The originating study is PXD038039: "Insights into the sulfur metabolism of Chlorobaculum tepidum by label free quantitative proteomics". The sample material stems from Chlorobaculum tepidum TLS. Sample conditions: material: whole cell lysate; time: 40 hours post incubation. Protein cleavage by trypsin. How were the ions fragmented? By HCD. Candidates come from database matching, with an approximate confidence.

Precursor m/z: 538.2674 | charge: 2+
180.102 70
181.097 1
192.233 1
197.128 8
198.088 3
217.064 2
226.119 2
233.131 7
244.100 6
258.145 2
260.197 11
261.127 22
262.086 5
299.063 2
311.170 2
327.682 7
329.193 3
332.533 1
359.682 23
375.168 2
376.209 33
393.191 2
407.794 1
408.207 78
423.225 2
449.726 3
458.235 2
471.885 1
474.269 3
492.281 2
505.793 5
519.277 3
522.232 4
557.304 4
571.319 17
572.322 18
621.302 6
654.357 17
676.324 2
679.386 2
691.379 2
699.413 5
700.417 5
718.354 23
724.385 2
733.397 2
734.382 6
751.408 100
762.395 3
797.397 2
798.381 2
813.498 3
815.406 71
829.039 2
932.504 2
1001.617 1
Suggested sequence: IM[+15.9949]PPVEAM[+15.9949]R (prob. 99%)
Chemical formula: C45H78N12O14S2
Bonds covered: 5 of 8
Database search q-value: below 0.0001
Organism: Chlorobaculum tepidum
Residues whose order the peaks leave open: I1-M2, A7-R9
Fragment annotation: b2-CH4SO = 197.128; a2 = 233.131; b2 = 261.127; y6-CH4SO 2+ = 327.682; y3-CH4SO = 329.193; y6 2+ = 359.682; y7-CH4SO 2+ = 376.209; y3 = 393.191; y7 2+ = 408.207; int. PPVE = 423.225; y4-CH4SO = 458.235; y4 = 522.232; y5-CH4SO = 557.304; y5 = 621.302; y6-CH4SO = 654.357; y6 = 718.354; y7-CH4SO = 751.408; y7-H2O = 797.397; y7-NH3 = 798.381; y7 = 815.406